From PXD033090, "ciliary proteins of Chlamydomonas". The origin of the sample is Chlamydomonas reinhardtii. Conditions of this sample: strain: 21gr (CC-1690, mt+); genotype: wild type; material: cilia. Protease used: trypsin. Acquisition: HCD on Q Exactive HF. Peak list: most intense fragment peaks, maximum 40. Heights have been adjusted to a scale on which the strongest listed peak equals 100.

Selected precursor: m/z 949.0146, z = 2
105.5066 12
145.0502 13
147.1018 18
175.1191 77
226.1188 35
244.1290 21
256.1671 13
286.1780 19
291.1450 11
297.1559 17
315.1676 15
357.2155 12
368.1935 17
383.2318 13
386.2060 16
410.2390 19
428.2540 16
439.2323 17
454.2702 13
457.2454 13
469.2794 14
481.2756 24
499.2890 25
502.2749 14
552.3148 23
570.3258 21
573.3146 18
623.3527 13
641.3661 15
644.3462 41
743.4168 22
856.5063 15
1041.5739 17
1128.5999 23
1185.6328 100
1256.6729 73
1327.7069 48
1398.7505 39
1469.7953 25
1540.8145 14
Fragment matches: 175.1191 y1 +R; 502.2749 y4 +QQA; 573.3146 y5 +A; 644.3462 y6 +A; 743.4168 y7 +V; 856.5063 y8 +L; 1041.5739 y10 +NA; 1128.5999 y11 +S; 1185.6328 y12 +G; 1256.6729 y13 +A; 1327.7069 y14 +A; 1398.7505 y15 +A; 1469.7953 y16 +A; 1540.8145 y17 +A; 244.1290 b3 +ATA; 357.2155 b4 +L; 428.2540 b5 +A; 499.2890 b6 +A; 570.3258 b7 +A; 641.3661 b8 +A; 226.1188 b3-H2O; 410.2390 b5-H2O; 481.2756 b6-H2O; 552.3148 b7-H2O; 623.3527 b8-H2O; 256.1671 int(ALA); 286.1780 int(TAL); 386.2060 int(SNAL)
Top candidate: ATALAAAAAGSNALVAAQQAR, 99%
Calculated mass: 1896.0177 Da; Error: -1.6 ppm; Share of listed intensity explained: 82%; Cleavages seen: 15 of 20; Neutral mass: 1896.015 Da